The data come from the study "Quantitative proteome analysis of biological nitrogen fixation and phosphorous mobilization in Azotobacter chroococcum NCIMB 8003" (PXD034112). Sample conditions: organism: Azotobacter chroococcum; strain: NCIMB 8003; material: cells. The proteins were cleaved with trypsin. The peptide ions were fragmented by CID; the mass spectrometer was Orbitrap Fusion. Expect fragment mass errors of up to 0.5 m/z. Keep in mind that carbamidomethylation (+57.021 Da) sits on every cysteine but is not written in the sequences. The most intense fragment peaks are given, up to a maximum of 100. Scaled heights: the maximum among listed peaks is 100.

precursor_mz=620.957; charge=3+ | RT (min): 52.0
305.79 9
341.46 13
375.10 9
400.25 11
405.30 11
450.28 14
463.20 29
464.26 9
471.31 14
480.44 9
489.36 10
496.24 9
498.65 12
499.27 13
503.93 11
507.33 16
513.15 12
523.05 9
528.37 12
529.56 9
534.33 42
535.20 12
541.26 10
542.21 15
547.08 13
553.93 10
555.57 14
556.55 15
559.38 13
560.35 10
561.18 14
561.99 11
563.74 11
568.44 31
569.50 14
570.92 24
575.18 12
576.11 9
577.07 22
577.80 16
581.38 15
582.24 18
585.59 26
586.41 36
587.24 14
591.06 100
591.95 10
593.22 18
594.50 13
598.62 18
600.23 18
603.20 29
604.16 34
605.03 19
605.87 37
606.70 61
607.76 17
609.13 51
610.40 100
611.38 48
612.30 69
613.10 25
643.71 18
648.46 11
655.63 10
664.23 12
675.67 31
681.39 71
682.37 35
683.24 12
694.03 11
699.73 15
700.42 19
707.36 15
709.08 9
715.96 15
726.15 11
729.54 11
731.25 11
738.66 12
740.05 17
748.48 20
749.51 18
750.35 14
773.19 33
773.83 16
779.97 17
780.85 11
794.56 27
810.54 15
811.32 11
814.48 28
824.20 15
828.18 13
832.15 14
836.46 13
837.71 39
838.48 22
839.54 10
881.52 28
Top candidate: GGDHSDLGAADALAFCQR
P(correct): 99%
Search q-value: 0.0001
Neutral mass: 1859.849 Da
Peak annotations: 591.06: b13++ | 610.40: y4 | 681.39: y5 | 611.38: y4 isotope | 534.33: b12++ | 463.20: y3 | 881.52: b10 | 794.56: y6 | 779.97: b16++ | 464.26: y3 isotope